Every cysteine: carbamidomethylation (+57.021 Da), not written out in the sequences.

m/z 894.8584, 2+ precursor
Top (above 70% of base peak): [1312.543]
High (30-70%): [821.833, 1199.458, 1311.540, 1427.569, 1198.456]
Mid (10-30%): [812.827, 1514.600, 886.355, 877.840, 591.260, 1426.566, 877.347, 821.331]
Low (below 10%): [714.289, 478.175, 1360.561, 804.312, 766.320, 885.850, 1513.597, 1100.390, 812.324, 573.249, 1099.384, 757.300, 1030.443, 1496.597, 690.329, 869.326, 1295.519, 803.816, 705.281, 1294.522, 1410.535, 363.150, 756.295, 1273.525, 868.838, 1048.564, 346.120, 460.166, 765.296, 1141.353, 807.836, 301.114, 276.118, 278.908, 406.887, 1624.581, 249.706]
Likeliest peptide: ANDESNEHSDVIDSQE, 0.90
Modifications: none | Calculated monoisotopic mass: 1787.7082 Da | Mass error: -3.3 ppm | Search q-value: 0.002 | Taxon: Homo sapiens | Residues the ladder does not order: A1-D3, E4-D10
Peak identities: 276.118 = y2, 363.150 = y3, 478.175 = y4, 591.260 = y5, 690.329 = y6, 301.114 = b3, 1099.384 = b10, 1198.456 = b11, 1311.540 = b12, 1426.566 = b13, 1513.597 = b14, 757.300 = b14++, 821.331 = b15++, 346.120 = y3-NH3, 460.166 = y4-H2O, 573.249 = y5-H2O, 1294.522 = b12-NH3, 812.324 = b15-H2O++, 885.850 = precursor-H2O++, 1100.390 = b10 13C, 1295.519 = b12-NH3 13C

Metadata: The analysed material came from Homo sapiens. Enzymatic digestion was performed using trypsin. The instrument in this experiment was Orbitrap Fusion Lumos; ions were fragmented by CID.